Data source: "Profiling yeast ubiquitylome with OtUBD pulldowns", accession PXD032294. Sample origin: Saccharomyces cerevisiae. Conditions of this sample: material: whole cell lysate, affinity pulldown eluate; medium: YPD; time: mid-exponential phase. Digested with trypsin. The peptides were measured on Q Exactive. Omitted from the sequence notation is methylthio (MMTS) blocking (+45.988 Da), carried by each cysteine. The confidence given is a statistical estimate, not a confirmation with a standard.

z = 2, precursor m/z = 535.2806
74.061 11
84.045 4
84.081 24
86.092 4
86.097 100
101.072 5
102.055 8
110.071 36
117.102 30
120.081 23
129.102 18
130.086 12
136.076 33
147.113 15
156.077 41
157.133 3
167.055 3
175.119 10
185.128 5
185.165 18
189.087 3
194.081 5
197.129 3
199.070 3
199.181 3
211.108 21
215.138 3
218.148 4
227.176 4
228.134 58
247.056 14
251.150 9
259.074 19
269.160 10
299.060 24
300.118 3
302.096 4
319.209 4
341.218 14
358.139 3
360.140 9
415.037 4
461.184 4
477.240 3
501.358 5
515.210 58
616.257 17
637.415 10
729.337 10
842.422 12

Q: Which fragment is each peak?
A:
156.077,y1
269.160,y2
515.210,y4
616.257,y5
729.337,y6
842.422,y7
228.134,b2
341.218,b3
251.150,y2-H2O
211.108,b2-NH3
197.129,int. LT-H2O
199.181,int. LL-CO
215.138,int. LT
227.176,int. LL
247.056,int. PC
360.140,int. PCL
74.061,imm. T
84.045,imm. Q-NH3
86.097,imm. L/I
101.072,imm. Q
110.071,imm. H

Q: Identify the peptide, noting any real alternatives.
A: VQLLTPCLH (99%)

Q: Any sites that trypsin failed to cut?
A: It has none.

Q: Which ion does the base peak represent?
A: What appears at m/z 86.097 is imm. L/I, namely the immonium ion of leucine or isoleucine.